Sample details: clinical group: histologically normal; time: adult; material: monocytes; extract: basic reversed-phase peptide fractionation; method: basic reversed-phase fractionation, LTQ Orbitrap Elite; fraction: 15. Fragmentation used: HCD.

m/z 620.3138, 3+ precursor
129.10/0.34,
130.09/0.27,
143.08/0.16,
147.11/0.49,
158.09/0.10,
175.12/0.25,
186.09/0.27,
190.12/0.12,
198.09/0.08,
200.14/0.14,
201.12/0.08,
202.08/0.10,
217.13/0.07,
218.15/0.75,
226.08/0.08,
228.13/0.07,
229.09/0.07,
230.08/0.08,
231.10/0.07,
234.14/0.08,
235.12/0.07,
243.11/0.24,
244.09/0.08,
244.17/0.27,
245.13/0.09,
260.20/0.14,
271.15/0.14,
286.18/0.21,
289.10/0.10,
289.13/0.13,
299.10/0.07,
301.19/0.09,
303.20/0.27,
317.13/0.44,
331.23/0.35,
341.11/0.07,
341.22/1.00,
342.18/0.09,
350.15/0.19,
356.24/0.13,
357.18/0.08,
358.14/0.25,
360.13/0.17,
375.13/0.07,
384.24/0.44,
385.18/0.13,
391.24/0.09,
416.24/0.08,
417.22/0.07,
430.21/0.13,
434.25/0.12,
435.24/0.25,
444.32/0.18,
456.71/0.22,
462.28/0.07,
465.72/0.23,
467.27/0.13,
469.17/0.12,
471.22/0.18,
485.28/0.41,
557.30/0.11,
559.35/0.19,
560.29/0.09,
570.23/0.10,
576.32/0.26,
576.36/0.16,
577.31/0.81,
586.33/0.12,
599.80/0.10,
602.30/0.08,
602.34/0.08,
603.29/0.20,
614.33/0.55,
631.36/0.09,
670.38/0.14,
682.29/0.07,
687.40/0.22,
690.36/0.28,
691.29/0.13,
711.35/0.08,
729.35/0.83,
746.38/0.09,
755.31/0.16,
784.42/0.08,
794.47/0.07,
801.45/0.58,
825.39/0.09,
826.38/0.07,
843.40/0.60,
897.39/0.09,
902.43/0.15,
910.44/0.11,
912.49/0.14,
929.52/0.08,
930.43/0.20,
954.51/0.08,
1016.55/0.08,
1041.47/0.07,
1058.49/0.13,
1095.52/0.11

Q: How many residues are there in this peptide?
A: It has 16 residues.

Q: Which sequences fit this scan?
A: RNLTEDNSQNQDLIAK, probability 99%

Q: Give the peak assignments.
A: 129.10 [y(1)-H2O]; 130.09 [y(1)-NH3]; 147.11 [y(1)]; 200.14 [y(2)-H2O]; 201.12 [y(2)-NH3]; 202.08 [int. NS]; 218.15 [y(2)]; 228.13 [int. NL]; 230.08 [int. DN]; 231.10 [int. TE]; 234.14 [b(4)-H2O^2]; 243.11 [int. QN]; 244.09 [int. QD]; 271.15 [b(2)]; 331.23 [y(3)]; 356.24 [a(3)]; 357.18 [int. QDL]; 358.14 [int. NQD]; 384.24 [b(3)]; 444.32 [y(4)]; 456.71 [b(8)-H2O^2]; 465.72 [b(8)^2]; 467.27 [b(4)-H2O]; 471.22 [int. NQDL]; 485.28 [b(4)]; 559.35 [y(5)]; 586.33 [a(5)]; 614.33 [b(5)]; 670.38 [y(6)-NH3]; 687.40 [y(6)]; 711.35 [b(6)-H2O]; 729.35 [b(6)]; 784.42 [y(7)-NH3]; 801.45 [y(7)]; 825.39 [b(7)-H2O]; 843.40 [b(7)]; 902.43 [a(8)]; 912.49 [y(8)-NH3]; 930.43 [b(8)]; 1058.49 [b(9)]

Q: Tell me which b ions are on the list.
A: b2, b3, b4, b5, b6, b7, b8 and b9.

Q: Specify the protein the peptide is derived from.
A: Ataxin-10 (ATXN10, Q9UBB4), residues 423 to 438.

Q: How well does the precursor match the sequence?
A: The calculated m/z comes out at 620.3133, for an error of +0.8 ppm.